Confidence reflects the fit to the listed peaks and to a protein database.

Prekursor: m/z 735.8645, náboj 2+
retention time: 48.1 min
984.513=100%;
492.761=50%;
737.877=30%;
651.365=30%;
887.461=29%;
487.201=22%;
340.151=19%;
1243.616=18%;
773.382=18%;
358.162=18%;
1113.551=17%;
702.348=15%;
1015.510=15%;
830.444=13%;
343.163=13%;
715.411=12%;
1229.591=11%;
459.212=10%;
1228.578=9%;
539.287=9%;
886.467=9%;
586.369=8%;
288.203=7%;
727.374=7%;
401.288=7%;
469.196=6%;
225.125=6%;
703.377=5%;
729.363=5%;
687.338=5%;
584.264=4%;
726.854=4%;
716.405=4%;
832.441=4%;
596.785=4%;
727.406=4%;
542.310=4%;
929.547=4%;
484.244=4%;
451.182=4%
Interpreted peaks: {"y2 +LR": 288.203, "y3 +L": 401.288, "y5 +NA": 586.369, "y6 +E": 715.411, "y7 +D": 830.444, "y8 +G": 887.461, "y9 +P": 984.513, "y9(2+)": 492.761, "y10 +E": 1113.551, "y11 +D": 1228.578, "b3 +ELD": 358.162, "b4 +E": 487.201, "y9-17(2+)": 484.244, "b2-18": 225.125, "b3-18": 340.151, "b4-18": 469.196, "a4": 459.212, "precursor-18(2+)": 726.854, "y11+i": 1229.591}
Sequence: ELDEPGDENALLR, 0.99
Mods: none; Matched intensity: 62%; Backbone bonds with an ion: 9 of 12; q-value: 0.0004; Measured neutral mass: 1469.714 Da; Residues whose order the peaks leave open: E1-L2, N9-A10, L12-R13

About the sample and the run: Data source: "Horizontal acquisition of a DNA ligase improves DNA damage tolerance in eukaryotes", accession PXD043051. The sample under study is from Adineta vaga. Conditions of this sample: material: whole animal soluble protein extract. Peptides were generated by digestion with trypsin. Instrument = timsTOF Pro.